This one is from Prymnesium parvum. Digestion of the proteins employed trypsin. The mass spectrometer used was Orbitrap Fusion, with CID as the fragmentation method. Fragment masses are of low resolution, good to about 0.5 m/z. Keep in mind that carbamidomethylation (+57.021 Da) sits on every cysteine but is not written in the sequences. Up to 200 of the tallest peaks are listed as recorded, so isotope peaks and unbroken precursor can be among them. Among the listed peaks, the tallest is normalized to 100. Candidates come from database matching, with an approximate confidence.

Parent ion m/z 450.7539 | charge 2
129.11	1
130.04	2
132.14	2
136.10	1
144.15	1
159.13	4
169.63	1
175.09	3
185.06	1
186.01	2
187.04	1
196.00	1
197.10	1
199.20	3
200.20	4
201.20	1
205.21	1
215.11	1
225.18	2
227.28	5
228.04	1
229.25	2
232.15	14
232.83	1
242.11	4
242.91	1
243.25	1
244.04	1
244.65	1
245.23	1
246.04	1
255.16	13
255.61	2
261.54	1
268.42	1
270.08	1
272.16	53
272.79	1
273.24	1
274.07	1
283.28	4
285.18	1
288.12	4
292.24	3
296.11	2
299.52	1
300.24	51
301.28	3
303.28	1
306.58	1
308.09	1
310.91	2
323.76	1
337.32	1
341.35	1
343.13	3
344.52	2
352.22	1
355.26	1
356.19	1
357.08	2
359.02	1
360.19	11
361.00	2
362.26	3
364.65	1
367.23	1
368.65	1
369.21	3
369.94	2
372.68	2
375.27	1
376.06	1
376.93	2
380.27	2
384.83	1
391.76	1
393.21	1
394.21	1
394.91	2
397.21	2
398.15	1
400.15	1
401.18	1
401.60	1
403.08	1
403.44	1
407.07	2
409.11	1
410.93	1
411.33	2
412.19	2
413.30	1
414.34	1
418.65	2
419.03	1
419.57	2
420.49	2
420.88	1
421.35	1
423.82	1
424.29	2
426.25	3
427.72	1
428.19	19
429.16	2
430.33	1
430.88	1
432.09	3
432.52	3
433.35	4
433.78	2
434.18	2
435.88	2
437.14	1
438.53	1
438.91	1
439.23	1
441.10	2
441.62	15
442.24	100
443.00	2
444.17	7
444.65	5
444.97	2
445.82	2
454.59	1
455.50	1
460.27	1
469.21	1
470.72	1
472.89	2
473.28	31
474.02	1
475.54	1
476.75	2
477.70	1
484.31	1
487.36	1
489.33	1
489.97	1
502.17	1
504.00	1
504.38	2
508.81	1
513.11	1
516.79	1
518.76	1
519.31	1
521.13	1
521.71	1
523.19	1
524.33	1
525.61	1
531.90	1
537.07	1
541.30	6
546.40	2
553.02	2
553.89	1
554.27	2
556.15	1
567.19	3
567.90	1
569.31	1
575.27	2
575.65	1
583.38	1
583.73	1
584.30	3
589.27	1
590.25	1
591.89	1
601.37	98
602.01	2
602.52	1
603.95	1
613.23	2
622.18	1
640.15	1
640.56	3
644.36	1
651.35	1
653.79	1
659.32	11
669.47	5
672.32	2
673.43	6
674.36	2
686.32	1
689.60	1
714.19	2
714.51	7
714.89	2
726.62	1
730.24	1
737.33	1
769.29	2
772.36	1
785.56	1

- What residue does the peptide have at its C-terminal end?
  Arginine (R)

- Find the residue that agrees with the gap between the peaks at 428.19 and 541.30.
  The distance between the peaks is 113.11, which fits the residue mass of leucine or isoleucine (L/I), 113.08.

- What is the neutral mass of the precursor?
  From (m/z − 1.00728) × 2 we get 899.493 Da.

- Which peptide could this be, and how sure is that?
  WLQLQGR
Confidence: very strong, 99%

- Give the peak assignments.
  175.09 y1, 232.15 y2, 272.16 a2, 300.24 b2, 343.13 y3-NH3, 360.19 y3, 361.00 y3 iso1, 428.19 b3, 429.16 b3 iso1, 442.24 parent-H2O++, 473.28 y4, 541.30 b4, 584.30 y5-NH3, 601.37 y5, 669.47 b5, 714.51 y6

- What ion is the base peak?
  m/z 442.24, ion parent-H2O++, the whole peptide after loss of water.

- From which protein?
  Calmodulin (AB1Y20_003861, A0AB34J7S2), residues 1385 to 1391.